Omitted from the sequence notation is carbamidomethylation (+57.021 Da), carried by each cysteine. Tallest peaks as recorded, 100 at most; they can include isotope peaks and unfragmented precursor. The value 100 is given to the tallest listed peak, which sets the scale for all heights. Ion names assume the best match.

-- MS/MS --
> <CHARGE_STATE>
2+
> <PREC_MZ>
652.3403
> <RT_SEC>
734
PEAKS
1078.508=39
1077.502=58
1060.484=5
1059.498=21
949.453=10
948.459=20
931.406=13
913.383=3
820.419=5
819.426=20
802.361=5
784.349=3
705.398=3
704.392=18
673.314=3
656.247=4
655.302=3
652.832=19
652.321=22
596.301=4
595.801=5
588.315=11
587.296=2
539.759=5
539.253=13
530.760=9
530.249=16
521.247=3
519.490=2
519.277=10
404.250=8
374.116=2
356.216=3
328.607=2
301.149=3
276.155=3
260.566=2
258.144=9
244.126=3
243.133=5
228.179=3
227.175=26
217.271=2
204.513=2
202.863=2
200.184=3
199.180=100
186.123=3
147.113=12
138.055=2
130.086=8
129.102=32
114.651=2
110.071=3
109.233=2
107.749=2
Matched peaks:
mz,ion
129.102,y1-18
130.086,y1-17
147.113,y1
186.123,int GK
199.180,a2
200.184,a2 isotope
227.175,b2
228.179,b2 isotope
243.133,int IE
244.126,int KD
258.144,y2-18
276.155,y2
301.149,int N(+0.98)GK
356.216,b3
374.116,int EEN(+0.98)
404.250,y3
519.277,y4
530.249,y9-18^2+
539.253,y9^2+
539.759,y9^2+ isotope
595.801,y10^2+
596.301,y10^2+ isotope
704.392,y6
705.398,y6 isotope
819.426,y7
948.459,y8
1059.498,y9-18
1060.484,y9-17
1077.502,y9
1078.508,y9 isotope
Possible identities:
* LIEEN(+0.98)GKDKEK (99%)
Modified residues: deamidation on N5; Calculated mass: 1302.6667 Da; Precursor mass error: -0.5 ppm; Explained intensity: 77%; Bond coverage: 9 of 10; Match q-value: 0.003; Source protein: Uncharacterized protein (MEDL_39, A0A8S3PP26)

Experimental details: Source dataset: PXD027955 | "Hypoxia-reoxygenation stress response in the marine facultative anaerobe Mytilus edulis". The material is from Mytilus edulis. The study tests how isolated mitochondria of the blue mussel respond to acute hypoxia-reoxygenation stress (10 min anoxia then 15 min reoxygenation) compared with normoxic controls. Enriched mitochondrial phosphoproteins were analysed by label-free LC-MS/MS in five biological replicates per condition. Sample conditions: material: digestive gland mitochondria; extract: phosphoprotein enrichment; treatment: hypoxia-reoxygenation (10 min anoxia, 15 min reoxygenation). Cleaved with trypsin. For these measurements the instrument was Q Exactive.